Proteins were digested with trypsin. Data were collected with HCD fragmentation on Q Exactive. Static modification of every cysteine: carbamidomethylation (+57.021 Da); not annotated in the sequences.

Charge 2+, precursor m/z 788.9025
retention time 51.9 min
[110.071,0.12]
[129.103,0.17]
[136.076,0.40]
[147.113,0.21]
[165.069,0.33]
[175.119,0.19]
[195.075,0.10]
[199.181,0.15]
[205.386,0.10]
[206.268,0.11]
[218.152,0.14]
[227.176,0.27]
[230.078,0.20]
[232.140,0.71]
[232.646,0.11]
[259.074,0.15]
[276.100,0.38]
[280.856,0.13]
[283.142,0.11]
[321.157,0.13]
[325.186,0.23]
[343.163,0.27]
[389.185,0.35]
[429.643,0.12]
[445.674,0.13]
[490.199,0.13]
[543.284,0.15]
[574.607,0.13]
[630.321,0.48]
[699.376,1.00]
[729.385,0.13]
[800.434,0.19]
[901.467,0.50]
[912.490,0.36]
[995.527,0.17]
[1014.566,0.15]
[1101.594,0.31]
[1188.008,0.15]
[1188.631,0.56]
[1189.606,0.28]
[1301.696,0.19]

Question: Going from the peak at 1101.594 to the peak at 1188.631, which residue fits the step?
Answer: The gap is 87.037, which matches serine (S), residue mass 87.032.

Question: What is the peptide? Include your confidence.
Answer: M(ox)QLSSLTAVSPVDGR
How sure: very high

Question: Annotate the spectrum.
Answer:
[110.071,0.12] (unassigned)
[129.103,0.17] (unassigned)
[136.076,0.40] (unassigned)
[147.113,0.21] (unassigned)
[165.069,0.33] (unassigned)
[175.119,0.19] (y1)
[195.075,0.10] (unassigned)
[199.181,0.15] (unassigned)
[205.386,0.10] (unassigned)
[206.268,0.11] (unassigned)
[218.152,0.14] (unassigned)
[227.176,0.27] (unassigned)
[230.078,0.20] (unassigned)
[232.140,0.71] (y2)
[232.646,0.11] (unassigned)
[259.074,0.15] (b2-NH3)
[276.100,0.38] (b2)
[280.856,0.13] (unassigned)
[283.142,0.11] (unassigned)
[321.157,0.13] (unassigned)
[325.186,0.23] (b3-CH4SO)
[343.163,0.27] (unassigned)
[389.185,0.35] (b3)
[429.643,0.12] (unassigned)
[445.674,0.13] (unassigned)
[490.199,0.13] (unassigned)
[543.284,0.15] (y5)
[574.607,0.13] (unassigned)
[630.321,0.48] (y6)
[699.376,1.00] (unassigned)
[729.385,0.13] (y7)
[800.434,0.19] (y8)
[901.467,0.50] (y9)
[912.490,0.36] (unassigned)
[995.527,0.17] (unassigned)
[1014.566,0.15] (y10)
[1101.594,0.31] (y11)
[1188.008,0.15] (unassigned)
[1188.631,0.56] (y12)
[1189.606,0.28] (unassigned)
[1301.696,0.19] (y13)

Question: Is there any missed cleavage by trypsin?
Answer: Missed sites: 0.